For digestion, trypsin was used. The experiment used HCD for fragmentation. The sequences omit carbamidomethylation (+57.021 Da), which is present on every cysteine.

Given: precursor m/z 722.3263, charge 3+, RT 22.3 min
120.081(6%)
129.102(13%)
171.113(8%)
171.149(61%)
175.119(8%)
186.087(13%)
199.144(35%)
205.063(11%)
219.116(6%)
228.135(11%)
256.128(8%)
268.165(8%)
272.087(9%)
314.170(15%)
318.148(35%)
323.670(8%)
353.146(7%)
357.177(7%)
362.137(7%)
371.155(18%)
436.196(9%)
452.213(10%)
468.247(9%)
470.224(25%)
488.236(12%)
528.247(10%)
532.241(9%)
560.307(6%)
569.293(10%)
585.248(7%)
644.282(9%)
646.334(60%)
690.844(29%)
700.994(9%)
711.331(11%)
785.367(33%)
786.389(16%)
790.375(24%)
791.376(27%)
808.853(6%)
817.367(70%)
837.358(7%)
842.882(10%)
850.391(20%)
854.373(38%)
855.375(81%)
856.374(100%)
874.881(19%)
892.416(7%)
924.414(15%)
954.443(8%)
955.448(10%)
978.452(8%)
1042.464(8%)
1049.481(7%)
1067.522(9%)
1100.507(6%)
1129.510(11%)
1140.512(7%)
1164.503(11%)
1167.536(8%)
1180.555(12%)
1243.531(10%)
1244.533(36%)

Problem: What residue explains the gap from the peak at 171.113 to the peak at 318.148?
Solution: The residue matching the gap of 147.035 is methionine (M) with oxidation, residue mass 147.035.

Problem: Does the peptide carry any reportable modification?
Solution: Yes, this peptide has oxidation on M3 and oxidation on M14.

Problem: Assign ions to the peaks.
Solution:
- y1 +R, 175.119
- y3 +TC, 436.196
- y5 +PL, 646.334
- y5^2+, 323.670
- y7 +GM(+15.99), 850.391
- y8 +Q, 978.452
- y9 +A, 1049.481
- y10 +D, 1164.503
- y12^2+ +EK, 711.331
- y14^2+ +PD, 817.367
- y15^2+ +D, 874.881
- y16^2+ +V, 924.414
- b2 +LG, 171.113
- b3 +M(+15.99), 318.148
- b5 +VD, 532.241
- b15^2+, 808.853
- y7-64, 786.389
- y10-64, 1100.507
- y14-64^2+, 785.367
- y15-64^2+, 842.882
- y16-64^2+, 892.416
- b5-64, 468.247
- b16-18^2+, 856.374
- precursor-64^3+, 700.994
- M(+15.99)VD internal, 362.137
- PDEK internal, 470.224
- PDEKD internal, 585.248

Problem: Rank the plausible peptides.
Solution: LGM(+15.99)VDPDEKDAQGM(+15.99)PLTCR (prob. 0.99)

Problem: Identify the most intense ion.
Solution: m/z 856.374 is assigned as b16-18^2+, that is, the first 16 residues (LGMVDPDEKDAQGMPL), charge 2+ after loss of water.

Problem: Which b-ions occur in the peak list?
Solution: b2, b3, b5 and b15.

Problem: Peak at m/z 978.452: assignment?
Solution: m/z 978.452 represents y8, namely the last 8 residues (QGMPLTCR), charge 1+.